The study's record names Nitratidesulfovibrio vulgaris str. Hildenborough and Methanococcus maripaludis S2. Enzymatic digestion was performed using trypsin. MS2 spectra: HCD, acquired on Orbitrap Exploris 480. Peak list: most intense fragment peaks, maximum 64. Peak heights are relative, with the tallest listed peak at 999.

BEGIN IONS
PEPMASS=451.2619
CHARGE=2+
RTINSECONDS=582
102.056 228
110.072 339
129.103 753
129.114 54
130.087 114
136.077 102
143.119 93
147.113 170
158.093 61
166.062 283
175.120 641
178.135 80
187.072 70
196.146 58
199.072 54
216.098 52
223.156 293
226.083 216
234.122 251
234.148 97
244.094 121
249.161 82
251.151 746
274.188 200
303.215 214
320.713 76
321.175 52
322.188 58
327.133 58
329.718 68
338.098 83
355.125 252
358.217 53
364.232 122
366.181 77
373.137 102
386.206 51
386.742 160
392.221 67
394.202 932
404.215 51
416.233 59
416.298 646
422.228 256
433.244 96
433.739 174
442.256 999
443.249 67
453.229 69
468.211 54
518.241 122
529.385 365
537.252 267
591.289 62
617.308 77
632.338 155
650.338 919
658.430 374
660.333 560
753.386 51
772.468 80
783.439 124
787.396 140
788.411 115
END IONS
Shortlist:
* ENEILKR - 99%
Modified residues: none
Formula: C38H68N12O13
Bond coverage: 6 of 6
From protein: Proteasome-activating nucleotidase (pan, Q6LWR0)
Position in protein: 54-60
Protein's organism: Methanococcus maripaludis
Interpreted peaks: 102.056 is a1, 129.114 is immonium R, 158.093 is y1-NH3, 175.120 is y1, 216.098 is a2, 226.083 is b2-H2O, 244.094 is b2, 303.215 is y2, 320.713 is y5-H2O++, 329.718 is y5++, 355.125 is b3-H2O, 373.137 is b3, 386.742 is y6++, 416.298 is y3, 442.256 is precursor-H2O++, 468.211 is b4-H2O, 529.385 is y4, 658.430 is y5, 772.468 is y6